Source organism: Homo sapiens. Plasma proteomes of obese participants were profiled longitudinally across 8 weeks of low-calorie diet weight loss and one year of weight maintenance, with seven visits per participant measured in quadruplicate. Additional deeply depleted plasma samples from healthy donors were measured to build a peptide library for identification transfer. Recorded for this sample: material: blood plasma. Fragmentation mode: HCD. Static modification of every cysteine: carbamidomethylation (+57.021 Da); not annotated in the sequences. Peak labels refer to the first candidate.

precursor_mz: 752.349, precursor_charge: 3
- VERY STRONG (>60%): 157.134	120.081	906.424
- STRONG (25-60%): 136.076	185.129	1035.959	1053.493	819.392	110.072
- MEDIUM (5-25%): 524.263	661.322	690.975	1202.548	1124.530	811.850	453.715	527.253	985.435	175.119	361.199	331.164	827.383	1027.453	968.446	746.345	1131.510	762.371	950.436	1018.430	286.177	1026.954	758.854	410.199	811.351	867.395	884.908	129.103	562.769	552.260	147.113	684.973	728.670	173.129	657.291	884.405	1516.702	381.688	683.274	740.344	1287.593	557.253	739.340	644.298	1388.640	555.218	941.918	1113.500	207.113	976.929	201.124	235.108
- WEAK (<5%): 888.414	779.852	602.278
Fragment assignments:
110.072 → imm H
120.081 → imm F
136.076 → imm Y
157.134 → a2
175.119 → y1
185.129 → b2
207.113 → int YA-CO
235.108 → int YA
286.177 → b3
331.164 → y4++
361.199 → y2
381.688 → y5++
410.199 → y6++
453.715 → y7++
524.263 → y3
527.253 → y8++
557.253 → b11-H2O++
562.769 → y9++
602.278 → b6
644.298 → y10++
657.291 → y17+++
661.322 → y4
690.975 → y18+++
728.670 → y19+++
739.340 → b7
746.345 → precursor-H2O+++
758.854 → y13++
762.371 → y5
819.392 → y6
827.383 → y14++
867.395 → b9
884.405 → y15++
884.908 → y15++ isotope
888.414 → y7-H2O
906.424 → y7
941.918 → y16++
950.436 → b10-H2O
968.446 → b10
976.929 → y17-NH3++
985.435 → y17++
1026.954 → y18-H2O++
1027.453 → y18-NH3++
1035.959 → y18++
1053.493 → y8
1113.500 → b11-H2O
1124.530 → y9
1131.510 → b11
1202.548 → b12
1287.593 → y10
1388.640 → y11
1516.702 → y13
First choice: ALTSDNHGATYAFSGTHYWR
How sure: 0.99
Mods: none
Formula: C101H139N29O31
Monoisotopic mass: 2254.0192 Da
Bond coverage: 18 of 19
Neutral mass: 2254.025 Da
Order not fixed by the main ion series: G8-A9